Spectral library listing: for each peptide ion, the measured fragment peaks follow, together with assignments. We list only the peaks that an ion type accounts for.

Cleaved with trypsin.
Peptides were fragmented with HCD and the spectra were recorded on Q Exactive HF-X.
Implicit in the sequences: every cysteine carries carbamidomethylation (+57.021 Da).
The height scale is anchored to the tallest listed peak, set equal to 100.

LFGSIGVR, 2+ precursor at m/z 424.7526
72.081 13 immonium V
86.097 100 immonium L/I
120.081 67 immonium F
175.119 16 y1+
233.165 48 a2+
243.147 12 b2-H2O+
261.160 9 b2+
315.167 7 internal-GSIG
331.207 6 y3+
531.326 6 y5+
588.346 58 y6+
735.418 8 y7+
Certainty: 0.98